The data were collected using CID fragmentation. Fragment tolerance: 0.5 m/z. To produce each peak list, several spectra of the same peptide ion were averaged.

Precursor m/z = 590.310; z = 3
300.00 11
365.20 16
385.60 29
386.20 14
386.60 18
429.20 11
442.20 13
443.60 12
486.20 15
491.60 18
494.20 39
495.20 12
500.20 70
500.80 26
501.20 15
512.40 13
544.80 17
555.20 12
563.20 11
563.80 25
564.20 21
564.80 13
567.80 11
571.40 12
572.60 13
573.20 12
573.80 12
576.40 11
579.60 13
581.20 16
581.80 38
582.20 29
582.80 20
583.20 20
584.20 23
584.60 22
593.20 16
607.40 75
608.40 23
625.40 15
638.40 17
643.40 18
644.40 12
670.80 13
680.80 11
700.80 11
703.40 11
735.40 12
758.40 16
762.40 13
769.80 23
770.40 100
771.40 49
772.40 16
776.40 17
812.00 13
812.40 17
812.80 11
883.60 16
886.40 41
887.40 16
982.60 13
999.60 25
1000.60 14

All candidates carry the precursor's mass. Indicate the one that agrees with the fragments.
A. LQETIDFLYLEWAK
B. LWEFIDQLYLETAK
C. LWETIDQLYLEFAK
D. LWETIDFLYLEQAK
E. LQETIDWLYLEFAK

Select C (LWETIDQLYLEFAK). Counting the matched b and y ions gives 2 for A, 5 for B, 16 for C, 7 for D and 11 for E.

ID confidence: firm
Fragment assignments: 365.20 = y3 | 429.20 = b3 | 442.20 = y7++ | 494.20 = y4 | 495.20 = y4 isotope | 500.20 = b8++ | 563.80 = y9++ | 581.80 = b9++ | 584.60 = precursor-H2O+++ | 607.40 = y5 | 608.40 = y5 isotope | 625.40 = b5-H2O | 638.40 = b10++ | 643.40 = b5 | 670.80 = y11++ | 735.40 = y12++ | 758.40 = b6 | 770.40 = y6 | 771.40 = y6 isotope | 776.40 = b12++ | 812.00 = b13++ | 883.60 = y7 | 886.40 = b7 | 887.40 = b7 isotope | 999.60 = b8 | 1000.60 = b8 isotope